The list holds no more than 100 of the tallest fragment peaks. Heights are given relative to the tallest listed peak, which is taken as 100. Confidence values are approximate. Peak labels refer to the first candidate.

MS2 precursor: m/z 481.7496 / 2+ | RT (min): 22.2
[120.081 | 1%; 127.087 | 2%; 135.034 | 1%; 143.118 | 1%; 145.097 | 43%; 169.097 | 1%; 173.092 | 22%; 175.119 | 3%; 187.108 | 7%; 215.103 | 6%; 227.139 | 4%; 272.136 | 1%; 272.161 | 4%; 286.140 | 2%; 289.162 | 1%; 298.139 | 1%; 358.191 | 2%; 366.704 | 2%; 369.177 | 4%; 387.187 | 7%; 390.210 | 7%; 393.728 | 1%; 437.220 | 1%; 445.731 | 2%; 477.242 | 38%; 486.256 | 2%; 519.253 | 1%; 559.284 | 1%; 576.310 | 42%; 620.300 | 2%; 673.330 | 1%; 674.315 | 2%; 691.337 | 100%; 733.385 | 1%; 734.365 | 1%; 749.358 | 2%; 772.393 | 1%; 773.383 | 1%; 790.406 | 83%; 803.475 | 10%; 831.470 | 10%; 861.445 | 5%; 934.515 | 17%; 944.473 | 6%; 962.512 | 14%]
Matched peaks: {"y1": 175.12, "y2": 289.16, "y3": 390.21, "y4": 477.24, "y5": 576.31, "y6": 691.34, "y7": 790.41, "y8": 861.45, "b2": 173.09, "b3": 272.16, "b4": 387.19, "b5": 486.26, "y2-17": 272.14, "y5-17": 559.28, "y6-18": 673.33, "y6-17": 674.32, "y7-18": 772.39, "y7-17": 773.38, "b4-18": 369.18, "a2": 145.10, "int(VS-18)": 169.10, "int(VS)": 187.11, "int(VD)": 215.10, "int(AVD)": 286.14}
Top hit: TAVDVSTNR
How sure: confident
Modifications: none; Formula: C38H67N13O16; Calculated monoisotopic mass: 961.4829 Da; Mass error: +1.8 ppm; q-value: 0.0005; Measured neutral mass: 961.485 Da; Residues whose order the peaks leave open: none

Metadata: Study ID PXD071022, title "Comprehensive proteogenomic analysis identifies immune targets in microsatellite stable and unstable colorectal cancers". Derived from Homo sapiens. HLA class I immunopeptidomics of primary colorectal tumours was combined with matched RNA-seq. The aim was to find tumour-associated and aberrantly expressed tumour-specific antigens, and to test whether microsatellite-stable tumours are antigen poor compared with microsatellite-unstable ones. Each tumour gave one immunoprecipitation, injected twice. The sample: material: primary tumor tissue (colon); clinical group: colorectal adenocarcinoma; extract: HLA class I peptides (W6/32 immunoprecipitation). Prep note: protease digestion skipped. The peptides were measured on Orbitrap Ascend.